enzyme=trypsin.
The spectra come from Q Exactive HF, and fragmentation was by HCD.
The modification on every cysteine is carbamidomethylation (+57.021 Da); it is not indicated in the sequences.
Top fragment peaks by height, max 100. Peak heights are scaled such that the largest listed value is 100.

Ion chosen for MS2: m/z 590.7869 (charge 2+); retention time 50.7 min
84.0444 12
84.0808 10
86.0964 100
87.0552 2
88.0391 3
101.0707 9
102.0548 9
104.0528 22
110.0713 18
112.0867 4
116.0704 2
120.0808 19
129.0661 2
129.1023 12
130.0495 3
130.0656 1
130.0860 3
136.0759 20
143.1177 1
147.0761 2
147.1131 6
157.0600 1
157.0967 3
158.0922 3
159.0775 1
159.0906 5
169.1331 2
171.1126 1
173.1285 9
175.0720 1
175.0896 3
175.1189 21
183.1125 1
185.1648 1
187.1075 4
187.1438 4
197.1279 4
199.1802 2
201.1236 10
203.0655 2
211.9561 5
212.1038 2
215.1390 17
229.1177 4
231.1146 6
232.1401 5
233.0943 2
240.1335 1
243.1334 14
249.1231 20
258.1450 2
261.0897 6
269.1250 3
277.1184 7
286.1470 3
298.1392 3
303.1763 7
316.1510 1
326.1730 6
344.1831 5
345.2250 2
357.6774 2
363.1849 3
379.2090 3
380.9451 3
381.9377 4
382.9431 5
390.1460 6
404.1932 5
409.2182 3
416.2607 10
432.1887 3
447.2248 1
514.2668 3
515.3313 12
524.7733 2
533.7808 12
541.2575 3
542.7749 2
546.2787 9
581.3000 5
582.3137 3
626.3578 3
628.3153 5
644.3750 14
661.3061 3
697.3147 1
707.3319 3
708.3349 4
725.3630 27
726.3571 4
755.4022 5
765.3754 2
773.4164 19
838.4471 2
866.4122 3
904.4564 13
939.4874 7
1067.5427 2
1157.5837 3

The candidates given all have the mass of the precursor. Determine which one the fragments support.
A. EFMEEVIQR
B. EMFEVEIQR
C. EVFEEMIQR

Choice A, EFMEEVIQR. Tally of matched b and y ions: 8 for A, 6 for B and 4 for C.

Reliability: high, 99%
Assignments:
ion	m/z
y1 +R	175.12
y2 +Q	303.18
y3 +I	416.26
y4 +V	515.33
y5 +E	644.38
y6 +E	773.42
y7 +M	904.46
b2 +EF	277.12
y1-NH3	158.09
y5-H2O	626.36
y6-H2O	755.40
b3-H2O	390.15
a1	102.05
a2	249.12
int. EV-CO	201.12
int. EV	229.12
int. ME-CO	233.09
int. ME	261.09
immonium E-H2O	84.04
immonium L/I	86.10
immonium Q	101.07
immonium M	104.05
immonium R-NH3	112.09
immonium F	120.08
Apparently also in the isolation window: IETIPNGYFK, charge 2, m/z 591.31; its peaks: y1 147.11, b2 243.13, b3 344.18, y4 514.27, y6 725.36, y7 838.45, y8 939.49